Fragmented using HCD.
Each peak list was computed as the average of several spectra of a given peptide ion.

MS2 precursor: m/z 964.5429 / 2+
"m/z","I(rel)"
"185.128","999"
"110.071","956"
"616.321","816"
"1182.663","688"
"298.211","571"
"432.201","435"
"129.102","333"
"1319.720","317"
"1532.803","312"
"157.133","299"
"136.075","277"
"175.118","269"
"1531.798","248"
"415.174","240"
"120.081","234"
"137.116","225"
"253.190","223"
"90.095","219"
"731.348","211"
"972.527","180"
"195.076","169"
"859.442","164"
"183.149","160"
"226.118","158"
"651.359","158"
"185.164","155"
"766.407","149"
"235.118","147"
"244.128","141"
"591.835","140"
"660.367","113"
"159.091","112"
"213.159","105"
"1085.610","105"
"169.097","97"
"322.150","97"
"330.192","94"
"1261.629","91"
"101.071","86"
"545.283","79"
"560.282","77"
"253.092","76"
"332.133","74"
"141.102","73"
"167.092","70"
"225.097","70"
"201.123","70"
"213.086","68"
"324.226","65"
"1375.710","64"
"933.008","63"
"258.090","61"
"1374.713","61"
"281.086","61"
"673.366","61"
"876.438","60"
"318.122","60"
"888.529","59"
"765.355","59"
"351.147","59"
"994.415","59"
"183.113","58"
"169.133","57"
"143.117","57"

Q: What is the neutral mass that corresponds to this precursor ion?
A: With 1.00728 as the proton mass, (m/z − 1.00728) × 2 = 1927.071 Da.

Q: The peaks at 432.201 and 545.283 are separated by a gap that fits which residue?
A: The gap equals 113.082 and corresponds to leucine or isoleucine (L/I), which has a residue mass of 113.084.

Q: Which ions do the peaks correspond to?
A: y1 +R = 175.118; y3 +PC[Carbamidomethyl] = 432.201; y4 +I = 545.283; y5 +A = 616.321; y6 +D = 731.348; y7 +K = 859.442; y8 +L = 972.527; y9 +L = 1085.610; y10 +P = 1182.663; y10^2 = 591.835; y11 +H = 1319.720; y11^2 = 660.367; y13 +PD = 1531.798; y13^2 = 766.407; b2 +LA = 185.128; b3 +I = 298.211; y2-17 = 318.122; y3-17 = 415.174; y11-18^2 = 651.359; a2 = 157.133; IV-28 internal = 185.164; PD internal = 213.086; IV internal = 213.159; DH-28 internal = 225.097; HP internal = 235.118; KD internal = 244.128; DH internal = 253.092; PC[Carbamidomethyl] internal = 258.090; PLL internal = 324.226; PDHPL internal = 560.282; PDHPLL internal = 673.366; imm(H) = 110.071; y13 iso1 = 1532.803

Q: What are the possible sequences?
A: LAIVPDHPLLKDAIPC[Carbamidomethyl]R
Chance of being right: 99%

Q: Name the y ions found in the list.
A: y1, y3, y4, y5, y6, y7, y8, y9, y10, y11 and y13.

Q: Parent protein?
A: Exoribonuclease 2 (rnb, P30850), residues 97 to 113.